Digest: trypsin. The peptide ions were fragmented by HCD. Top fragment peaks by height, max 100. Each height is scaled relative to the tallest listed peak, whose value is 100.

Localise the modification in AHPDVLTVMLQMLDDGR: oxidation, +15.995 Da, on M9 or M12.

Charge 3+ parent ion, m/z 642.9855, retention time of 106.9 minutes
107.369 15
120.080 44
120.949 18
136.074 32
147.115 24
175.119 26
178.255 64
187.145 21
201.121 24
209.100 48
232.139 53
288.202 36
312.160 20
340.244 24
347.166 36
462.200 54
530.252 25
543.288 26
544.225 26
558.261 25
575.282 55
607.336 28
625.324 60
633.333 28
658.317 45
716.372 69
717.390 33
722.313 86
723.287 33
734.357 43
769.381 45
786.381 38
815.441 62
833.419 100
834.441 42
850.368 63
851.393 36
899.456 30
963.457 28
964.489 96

The residue carrying it is M12: AHPDVLTVMLQM(ox)LDDGR. Localization to M12 is in line with y(6) at 722.313, y(7) at 850.368 and b(9) at 964.489; localization to M9 is not.

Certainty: very strong
Peak identities:
- 175.119: y(1)
- 232.139: y(2)
- 347.166: y(3)
- 575.282: y(5)
- 722.313: y(6)
- 850.368: y(7)
- 963.457: y(8)
- 209.100: b(2)
- 633.333: b(6)
- 964.489: b(9)
- 658.317: y(6)-CH4SO
- 899.456: y(8)-CH4SO
- 716.372: b(7)-H2O
- 815.441: b(8)-H2O
- 201.121: TV internal